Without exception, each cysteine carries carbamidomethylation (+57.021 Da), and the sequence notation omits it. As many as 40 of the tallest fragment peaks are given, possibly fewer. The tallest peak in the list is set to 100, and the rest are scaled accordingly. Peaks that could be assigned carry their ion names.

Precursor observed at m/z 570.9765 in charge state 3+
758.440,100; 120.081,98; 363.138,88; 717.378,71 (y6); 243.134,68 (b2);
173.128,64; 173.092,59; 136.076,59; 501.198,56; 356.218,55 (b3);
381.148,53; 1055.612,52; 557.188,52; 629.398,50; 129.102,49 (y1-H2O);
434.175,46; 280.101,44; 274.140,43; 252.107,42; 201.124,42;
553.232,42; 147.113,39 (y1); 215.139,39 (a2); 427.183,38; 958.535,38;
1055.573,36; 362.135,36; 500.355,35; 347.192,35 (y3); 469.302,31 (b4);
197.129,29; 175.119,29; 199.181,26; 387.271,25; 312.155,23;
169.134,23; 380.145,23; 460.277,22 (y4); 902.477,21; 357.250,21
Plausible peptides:
  IEILPVDDVEQLAEK 0.99
PTMs: none
Elemental formula: C76H127N17O27
Intensity explained: 23%
Bond coverage: 7 of 14
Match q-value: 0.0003
Neutral mass: 1709.908 Da
Another precursor seems to contribute: TVQSIEPSIEEIVLR, 3+, precursor 571.65. Ions: y1 = 175.12, b2 = 201.12, y3 = 387.27, y4 = 500.36, y5 = 629.40, y6 = 758.44, y9 = 1055.61

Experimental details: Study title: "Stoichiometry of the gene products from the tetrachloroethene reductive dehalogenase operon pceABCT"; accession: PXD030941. Digestion was done with trypsin. Acquisition was done on Orbitrap Exploris 480.